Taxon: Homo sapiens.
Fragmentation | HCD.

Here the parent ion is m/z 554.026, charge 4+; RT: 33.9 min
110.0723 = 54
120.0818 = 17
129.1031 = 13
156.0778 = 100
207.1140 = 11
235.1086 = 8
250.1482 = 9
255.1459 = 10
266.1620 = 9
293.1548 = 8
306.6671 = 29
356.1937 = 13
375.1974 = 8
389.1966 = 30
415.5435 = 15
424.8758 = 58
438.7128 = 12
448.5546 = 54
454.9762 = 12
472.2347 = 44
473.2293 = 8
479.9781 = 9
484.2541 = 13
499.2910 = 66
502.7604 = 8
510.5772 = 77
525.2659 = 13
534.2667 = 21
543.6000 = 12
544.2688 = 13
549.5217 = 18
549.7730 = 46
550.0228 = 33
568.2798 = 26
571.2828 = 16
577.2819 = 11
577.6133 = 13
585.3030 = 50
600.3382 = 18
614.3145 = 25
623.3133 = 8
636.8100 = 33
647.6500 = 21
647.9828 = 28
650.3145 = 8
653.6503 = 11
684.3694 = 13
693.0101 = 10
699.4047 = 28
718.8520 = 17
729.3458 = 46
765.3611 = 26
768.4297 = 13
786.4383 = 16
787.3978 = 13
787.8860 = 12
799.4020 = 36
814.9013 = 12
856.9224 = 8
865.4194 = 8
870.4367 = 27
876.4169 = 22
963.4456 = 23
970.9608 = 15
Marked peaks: y_1 +H = 156.0778, y_2 +V = 255.1459, y_3 +T = 356.1937, y_4 +Q = 484.2541, y_5 +T = 585.3030, y_5^2 = 293.1548, y_6 +V = 684.3694, y_7 +D = 799.4020, y_8 +A = 870.4367, y_13^2 = 718.8520, b_2 +HK = 266.1620, b_6^2 = 389.1966, b_8^2 +NL = 502.7604, b_9^2 +M = 568.2798, b_10^2 +H = 636.8100, b_10^3 = 424.8758, b_11^3 +A = 448.5546, b_12^3 +A = 472.2347, b_13^2 +D = 765.3611, b_13^3 = 510.5772, b_14^2 +V = 814.9013, b_14^3 = 543.6000, b_15^2 +T = 865.4194, b_15^3 = 577.2819, b_17^3 +QT = 653.6503, b_17-H2O^2 = 970.9608, precursor-H2O^4 = 549.5217, precursor-NH3^4 = 549.7730, imm H = 110.0723, precursor-NH3^4+i = 550.0228, b_15^3+i = 577.6133
Best match: HKNPYHNLMHAADVTQTVH
Assignment confidence: near certain
Other possibilities: none close
Intensity explained: 60% | Backbone bonds with an ion: 13 of 18 | Species: Homo sapiens